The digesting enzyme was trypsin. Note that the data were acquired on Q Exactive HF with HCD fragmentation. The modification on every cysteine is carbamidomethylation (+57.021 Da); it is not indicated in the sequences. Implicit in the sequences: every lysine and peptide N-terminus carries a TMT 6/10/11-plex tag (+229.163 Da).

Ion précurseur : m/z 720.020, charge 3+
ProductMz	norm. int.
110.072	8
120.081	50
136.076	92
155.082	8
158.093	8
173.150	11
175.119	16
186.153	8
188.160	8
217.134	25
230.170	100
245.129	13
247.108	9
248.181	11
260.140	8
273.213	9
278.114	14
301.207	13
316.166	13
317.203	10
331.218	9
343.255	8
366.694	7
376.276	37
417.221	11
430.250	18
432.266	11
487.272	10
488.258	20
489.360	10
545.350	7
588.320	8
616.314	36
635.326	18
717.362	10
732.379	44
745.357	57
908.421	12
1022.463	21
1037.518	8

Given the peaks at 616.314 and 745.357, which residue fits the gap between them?
A residue mass of 129.043, that of glutamate (E), matches the observed gap of 129.043.

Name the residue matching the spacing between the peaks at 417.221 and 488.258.
Peak-to-peak difference 71.037; matches alanine (A), residue mass 71.037.

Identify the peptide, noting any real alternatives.
AEGEEYNVGTFPFAANGR (confident)

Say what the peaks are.
175.119 y1
417.221 y4
488.258 y5
635.326 y6
732.379 y7
366.694 y7++
1037.518 y10
301.207 b1
430.250 b2
487.272 b3
616.314 b4
745.357 b5
908.421 b6
1022.463 b7
158.093 y1-NH3
273.213 a1
588.320 a4
717.362 a5
217.134 internal FP-CO
245.129 internal FP
278.114 internal YN
316.166 internal PFA
120.081 F immonium
136.076 Y immonium
230.170 tag ion

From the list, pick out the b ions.
b1, b2, b3, b4, b5, b6 and b7.